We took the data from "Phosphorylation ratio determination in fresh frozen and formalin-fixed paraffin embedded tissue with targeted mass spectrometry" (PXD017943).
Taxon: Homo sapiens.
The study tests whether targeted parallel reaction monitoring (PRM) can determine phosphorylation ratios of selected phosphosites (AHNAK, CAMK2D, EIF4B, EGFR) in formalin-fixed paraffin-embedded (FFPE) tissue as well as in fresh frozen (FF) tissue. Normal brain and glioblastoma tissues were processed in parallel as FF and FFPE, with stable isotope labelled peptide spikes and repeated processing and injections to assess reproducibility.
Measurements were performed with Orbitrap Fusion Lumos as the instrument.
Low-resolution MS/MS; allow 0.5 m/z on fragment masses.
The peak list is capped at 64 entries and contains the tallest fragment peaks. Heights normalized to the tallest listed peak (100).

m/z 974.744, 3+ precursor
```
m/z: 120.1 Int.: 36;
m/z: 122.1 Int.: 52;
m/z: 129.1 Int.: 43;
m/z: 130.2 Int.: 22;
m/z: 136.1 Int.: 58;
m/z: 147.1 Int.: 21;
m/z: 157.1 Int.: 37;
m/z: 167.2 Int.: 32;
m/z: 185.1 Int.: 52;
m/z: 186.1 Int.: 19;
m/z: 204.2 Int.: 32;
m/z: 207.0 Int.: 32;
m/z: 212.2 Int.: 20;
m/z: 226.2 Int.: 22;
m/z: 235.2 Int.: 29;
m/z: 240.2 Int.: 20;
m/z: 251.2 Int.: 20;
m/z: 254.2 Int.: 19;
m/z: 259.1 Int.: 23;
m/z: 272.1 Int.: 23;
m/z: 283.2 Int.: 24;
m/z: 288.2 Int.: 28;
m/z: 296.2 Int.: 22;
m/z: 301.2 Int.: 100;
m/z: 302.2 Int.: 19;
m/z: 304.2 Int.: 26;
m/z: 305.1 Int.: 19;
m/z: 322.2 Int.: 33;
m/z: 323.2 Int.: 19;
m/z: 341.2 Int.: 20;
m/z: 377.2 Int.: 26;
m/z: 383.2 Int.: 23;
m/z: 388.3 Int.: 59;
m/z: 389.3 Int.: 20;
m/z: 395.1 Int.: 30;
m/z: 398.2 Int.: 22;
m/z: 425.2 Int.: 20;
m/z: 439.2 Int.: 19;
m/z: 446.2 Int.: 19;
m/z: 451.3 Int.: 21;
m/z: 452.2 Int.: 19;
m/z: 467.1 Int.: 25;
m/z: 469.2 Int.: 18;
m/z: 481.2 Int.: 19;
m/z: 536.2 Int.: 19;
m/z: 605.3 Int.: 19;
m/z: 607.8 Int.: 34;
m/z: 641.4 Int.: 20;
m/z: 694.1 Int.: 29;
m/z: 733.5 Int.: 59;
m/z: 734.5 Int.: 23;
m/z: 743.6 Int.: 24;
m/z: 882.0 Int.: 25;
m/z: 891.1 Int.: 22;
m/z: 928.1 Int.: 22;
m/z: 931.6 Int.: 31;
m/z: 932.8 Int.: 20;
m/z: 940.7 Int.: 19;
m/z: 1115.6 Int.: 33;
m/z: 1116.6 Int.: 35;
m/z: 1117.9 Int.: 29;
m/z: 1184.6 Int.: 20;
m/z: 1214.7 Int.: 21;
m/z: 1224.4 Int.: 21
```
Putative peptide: AYSYFASSSPPLSPSS[Phospho]PSES[Phospho]PTFSPGK (prob. 20%) or AYSYFASSS[Phospho]PPLSPSSPSES[Phospho]PTFSPGK (prob. 15%) or AYSYFASSSPPLS[Phospho]PSSPSES[Phospho]PTFSPGK (prob. 10%) or AYSYFASSSPPLSPS[Phospho]SPSES[Phospho]PTFSPGK (prob. 5%)
Positional isomers that this scan does not fully resolve.
Explained peaks for the leading candidate: 120.1 [Imm-F] | 136.1 [Imm-Y] | 147.1 [y1] | 204.2 [y2] | 235.2 [b2] | 283.2 [y3-H2O] | 301.2 [y3] | 304.2 [b3-H2O] | 322.2 [b3] | 388.3 [y4] | 389.3 [y4 isotope] | 733.5 [y7] | 931.6 [y17 2+] | 1115.6 [y11-H3PO4] | 1116.6 [y10]